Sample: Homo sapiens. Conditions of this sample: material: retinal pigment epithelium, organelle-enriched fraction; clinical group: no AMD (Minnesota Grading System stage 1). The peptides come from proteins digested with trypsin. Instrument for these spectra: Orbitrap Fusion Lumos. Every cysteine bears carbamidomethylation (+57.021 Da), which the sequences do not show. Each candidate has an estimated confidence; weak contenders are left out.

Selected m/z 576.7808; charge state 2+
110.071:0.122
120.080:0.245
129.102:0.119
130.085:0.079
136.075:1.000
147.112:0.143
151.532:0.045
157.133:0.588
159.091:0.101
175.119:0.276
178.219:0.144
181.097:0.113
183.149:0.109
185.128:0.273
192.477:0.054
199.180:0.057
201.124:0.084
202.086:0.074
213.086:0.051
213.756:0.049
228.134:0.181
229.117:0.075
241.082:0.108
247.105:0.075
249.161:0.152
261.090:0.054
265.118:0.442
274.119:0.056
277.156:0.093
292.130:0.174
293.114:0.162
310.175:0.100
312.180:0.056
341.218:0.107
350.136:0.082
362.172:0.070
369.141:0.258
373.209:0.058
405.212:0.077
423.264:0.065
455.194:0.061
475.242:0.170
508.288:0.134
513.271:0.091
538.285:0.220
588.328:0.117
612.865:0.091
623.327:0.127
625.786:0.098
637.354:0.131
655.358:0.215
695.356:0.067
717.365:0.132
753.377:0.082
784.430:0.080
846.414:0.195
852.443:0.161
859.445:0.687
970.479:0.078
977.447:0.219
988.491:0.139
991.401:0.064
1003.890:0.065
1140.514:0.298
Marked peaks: 136.075 Imm-Y, 369.141 b3, 120.080 Imm-F, 538.285 y4, 147.112 y1, 637.354 y5, 129.102 y1-H2O, 241.082 b2, 310.175 y2, 784.430 y6, 130.085 y1-NH3, 362.172 internal-FVD, 423.264 y3, 213.086 a2
Candidate: [-17.0265]-QEQFVDLYK - 0.99
Elemental formula: C54H77N11O17 | Calculated mass: 1151.5499 Da | Precursor mass error: -2.5 ppm | Matched intensity: 27% | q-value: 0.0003 | Protein: Endoplasmic reticulum transmembrane helix translocase (ATP13A1, Q9HD20) | Position in protein: 1084-1092 | Species: Homo sapiens | Precursor neutral mass: 1151.547 Da | Order not shown by the fragments: Q1-E2
Further peaks fit a co-eluting peptide: AIIYQYMEEIYHR (3+), giving 175.119 y1, 185.128 b2, 312.180 y2, 475.242 y3, 588.328 y4, 717.365 y5, 846.414 y6, 977.447 y7, 1140.514 y8